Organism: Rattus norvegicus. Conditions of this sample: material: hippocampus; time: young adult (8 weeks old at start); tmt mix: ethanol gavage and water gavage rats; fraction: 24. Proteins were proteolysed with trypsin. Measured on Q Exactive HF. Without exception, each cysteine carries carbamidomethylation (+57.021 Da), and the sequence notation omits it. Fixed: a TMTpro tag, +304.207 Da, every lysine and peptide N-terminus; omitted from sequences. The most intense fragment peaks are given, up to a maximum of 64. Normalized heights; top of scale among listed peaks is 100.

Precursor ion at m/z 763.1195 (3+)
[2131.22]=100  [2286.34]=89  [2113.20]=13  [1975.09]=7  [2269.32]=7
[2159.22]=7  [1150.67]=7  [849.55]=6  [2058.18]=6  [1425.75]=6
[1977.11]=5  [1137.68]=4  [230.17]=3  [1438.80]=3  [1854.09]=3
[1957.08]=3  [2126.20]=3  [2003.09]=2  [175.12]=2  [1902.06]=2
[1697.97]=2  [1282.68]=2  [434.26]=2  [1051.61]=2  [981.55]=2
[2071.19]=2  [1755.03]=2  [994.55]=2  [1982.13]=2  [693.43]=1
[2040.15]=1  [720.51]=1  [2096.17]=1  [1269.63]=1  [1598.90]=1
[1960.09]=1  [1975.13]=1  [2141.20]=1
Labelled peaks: 175.12 -> y1 +R | 720.51 -> y3 +KL | 849.55 -> y4 +E | 1051.61 -> y6 +SD | 1150.67 -> y7 +V | 1755.03 -> y10 +GKD | 1854.09 -> y11 +V | 434.26 -> b1 +E | 1137.68 -> b5 | 1438.80 -> b8 +VSD | 1982.13 -> b10-H2O
Best match: EVGKDVSDEKLR (prob. 99%)
PTMs: only the fixed ones; Elemental formula: C81[13C]21H174N20[15N]6O31; Calculated mass: 2286.3365 Da; Matched intensity: 11%; Neutral mass: 2286.337 Da